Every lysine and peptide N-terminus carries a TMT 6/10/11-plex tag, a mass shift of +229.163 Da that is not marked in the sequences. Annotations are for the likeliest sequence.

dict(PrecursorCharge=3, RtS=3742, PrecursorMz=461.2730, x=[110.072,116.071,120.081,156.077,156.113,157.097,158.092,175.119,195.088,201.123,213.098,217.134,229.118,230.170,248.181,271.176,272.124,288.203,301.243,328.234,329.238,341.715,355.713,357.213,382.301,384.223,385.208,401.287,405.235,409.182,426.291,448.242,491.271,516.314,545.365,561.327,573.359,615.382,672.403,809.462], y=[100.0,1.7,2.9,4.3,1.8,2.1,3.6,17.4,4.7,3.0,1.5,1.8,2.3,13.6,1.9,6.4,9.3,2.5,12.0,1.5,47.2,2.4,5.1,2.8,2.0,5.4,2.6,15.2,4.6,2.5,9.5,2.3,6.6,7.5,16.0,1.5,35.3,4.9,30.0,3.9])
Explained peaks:
175.119,y1
288.203,y2
401.287,y3
516.314,y4
615.382,y5
672.403,y6
809.462,y7
405.235,y7++
329.238,b1
426.291,b2
573.359,b3
355.713,b4++
384.223,b5++
491.271,b7++
158.092,y1-NH3
271.176,y2-NH3
301.243,a1
545.365,a3
157.097,GV internal
195.088,HG internal
201.123,DI-CO internal
229.118,DI internal
272.124,GVD internal
385.208,GVDI internal
409.182,HGVD internal
110.072,imm(H)
120.081,imm(F)
230.170,whole tag
Best match: VPFHGVDILR (prob. 0.99)
Theoretical neutral mass: 1380.8081 Da; Bond coverage: 9 of 9; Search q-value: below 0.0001; Source protein: Galectin (F6VZR0); Protein positions: 128-137; Taxon: Equus caballus

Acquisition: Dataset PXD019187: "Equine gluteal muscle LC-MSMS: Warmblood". Source organism: Equus caballus. The sample: strain: Warmblood; material: gluteus medius muscle; mixed groups: myofibrillar myopathy and control horses in one TMT10 set; extract: RIPA buffer protein extract, tryptic peptides. The proteins had been digested by trypsin. The instrument was Q Exactive HF.